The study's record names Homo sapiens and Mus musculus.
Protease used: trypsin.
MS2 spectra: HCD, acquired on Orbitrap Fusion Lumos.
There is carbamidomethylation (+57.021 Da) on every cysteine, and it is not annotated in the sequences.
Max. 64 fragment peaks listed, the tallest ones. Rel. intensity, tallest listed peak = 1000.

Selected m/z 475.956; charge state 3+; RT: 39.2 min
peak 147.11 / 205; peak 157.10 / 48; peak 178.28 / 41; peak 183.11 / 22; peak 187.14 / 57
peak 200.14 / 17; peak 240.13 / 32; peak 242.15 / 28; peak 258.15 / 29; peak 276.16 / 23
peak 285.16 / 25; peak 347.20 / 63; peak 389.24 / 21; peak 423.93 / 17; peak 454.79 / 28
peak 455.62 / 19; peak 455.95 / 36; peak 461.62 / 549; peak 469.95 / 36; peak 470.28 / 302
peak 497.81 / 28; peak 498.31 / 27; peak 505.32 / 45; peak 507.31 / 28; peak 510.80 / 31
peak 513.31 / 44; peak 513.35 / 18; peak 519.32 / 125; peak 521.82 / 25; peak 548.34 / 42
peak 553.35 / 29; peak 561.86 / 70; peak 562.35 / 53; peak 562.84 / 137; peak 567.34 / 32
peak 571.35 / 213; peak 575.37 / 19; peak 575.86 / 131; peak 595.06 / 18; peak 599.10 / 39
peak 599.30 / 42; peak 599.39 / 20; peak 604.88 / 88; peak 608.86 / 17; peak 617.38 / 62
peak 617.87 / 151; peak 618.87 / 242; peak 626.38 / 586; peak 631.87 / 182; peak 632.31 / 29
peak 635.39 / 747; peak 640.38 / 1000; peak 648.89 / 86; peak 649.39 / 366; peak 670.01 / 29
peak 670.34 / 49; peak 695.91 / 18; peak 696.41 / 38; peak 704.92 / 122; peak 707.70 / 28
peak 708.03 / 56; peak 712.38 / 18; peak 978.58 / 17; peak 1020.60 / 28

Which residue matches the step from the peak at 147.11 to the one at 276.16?
The match is glutamate (E): gap 129.05, residue mass 129.04.

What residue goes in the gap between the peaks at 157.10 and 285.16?
The two peaks differ by 128.06; this matches glutamine (Q), residue mass 128.06.

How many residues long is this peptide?
Number of residues: 11.

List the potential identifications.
{"(+43.01)-IQVRLVRELEK": 0.90}

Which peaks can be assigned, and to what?
147.11 y1, 276.16 y2, 389.24 y3, 521.82 y8^2+, 571.35 y9^2+, 635.39 y10^2+, 423.93 y10^3+, 157.10 b1, 285.16 b2, 454.79 b7^2+, 519.32 b8^2+, 575.86 b9^2+, 640.38 b10^2+, 258.15 y2-18, 513.31 y8-17^2+, 562.35 y9-18^2+, 562.84 y9-17^2+, 626.38 y10-18^2+, 1020.60 b8-17, 510.80 b8-17^2+, 567.34 b9-17^2+, 631.87 b10-17^2+, 469.95 prec-18^3+, 470.28 prec-17^3+, 498.31 int LVRE